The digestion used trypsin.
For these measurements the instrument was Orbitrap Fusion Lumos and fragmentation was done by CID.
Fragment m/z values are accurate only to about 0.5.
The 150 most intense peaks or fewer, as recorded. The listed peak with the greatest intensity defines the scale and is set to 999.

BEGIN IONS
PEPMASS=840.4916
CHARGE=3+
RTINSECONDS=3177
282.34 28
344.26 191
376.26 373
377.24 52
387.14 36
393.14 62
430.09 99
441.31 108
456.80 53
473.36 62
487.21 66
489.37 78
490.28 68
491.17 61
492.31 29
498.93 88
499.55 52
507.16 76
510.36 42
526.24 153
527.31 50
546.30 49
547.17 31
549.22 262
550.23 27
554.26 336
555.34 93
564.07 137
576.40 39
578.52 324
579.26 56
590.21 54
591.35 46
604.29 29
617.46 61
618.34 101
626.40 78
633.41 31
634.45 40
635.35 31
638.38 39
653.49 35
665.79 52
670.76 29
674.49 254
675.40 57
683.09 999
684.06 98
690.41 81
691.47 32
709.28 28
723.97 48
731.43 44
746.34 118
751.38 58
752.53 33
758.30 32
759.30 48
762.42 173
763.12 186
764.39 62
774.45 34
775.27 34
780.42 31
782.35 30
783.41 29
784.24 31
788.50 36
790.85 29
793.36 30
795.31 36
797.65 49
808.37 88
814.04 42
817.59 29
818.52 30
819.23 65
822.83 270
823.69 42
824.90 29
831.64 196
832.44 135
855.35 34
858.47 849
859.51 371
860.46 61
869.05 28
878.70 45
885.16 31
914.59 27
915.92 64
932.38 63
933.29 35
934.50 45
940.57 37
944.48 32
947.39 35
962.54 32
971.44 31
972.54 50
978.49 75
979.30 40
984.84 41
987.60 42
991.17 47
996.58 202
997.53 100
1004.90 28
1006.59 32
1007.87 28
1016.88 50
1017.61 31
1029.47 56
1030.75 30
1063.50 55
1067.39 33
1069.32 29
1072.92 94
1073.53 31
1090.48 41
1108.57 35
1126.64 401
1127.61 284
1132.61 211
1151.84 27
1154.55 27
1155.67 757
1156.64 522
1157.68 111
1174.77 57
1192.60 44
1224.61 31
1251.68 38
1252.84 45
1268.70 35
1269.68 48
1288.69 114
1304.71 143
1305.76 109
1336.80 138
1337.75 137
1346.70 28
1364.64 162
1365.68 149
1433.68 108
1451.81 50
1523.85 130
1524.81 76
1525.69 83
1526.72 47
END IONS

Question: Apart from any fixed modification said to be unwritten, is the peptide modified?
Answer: Yes. Reportable: a TMT 6/10/11-plex tag on K2 and a TMT 6/10/11-plex tag on K21.

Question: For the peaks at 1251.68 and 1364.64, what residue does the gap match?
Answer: The residue matching the gap of 112.96 is leucine or isoleucine (L/I), residue mass 113.08.

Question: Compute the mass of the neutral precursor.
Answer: M = (m/z − 1.00728) × 3 = 2518.453 Da.

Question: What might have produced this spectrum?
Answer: EK(+229.16)PQANVPSALPSLPAGSGLK(+229.16), firm

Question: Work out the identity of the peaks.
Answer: 683.09 [b11++]; 858.47 [y7]; 1155.67 [y10]; 1156.64 [y10 M+1]; 376.26 [y1]; 859.51 [y7 M+1]; 578.52 [y10++]; 996.58 [b7]; 831.64 [b14++]; 762.42 [y14++]; 1364.64 [b11]; 1365.68 [b11 M+1]; 1523.85 [y14]; 997.53 [b7 M+1]; 1072.92 [b20++]; 498.93 [b7++]; 690.41 [y5]; 489.37 [y2]; 1524.81 [y14 M+1]; 487.21 [b2]; 377.24 [y1 M+1]; 546.30 [y3]; 731.43 [b12++]; 1251.68 [b10]; 1268.70 [y11]; 691.47 [y5 M+1]; 633.41 [y4]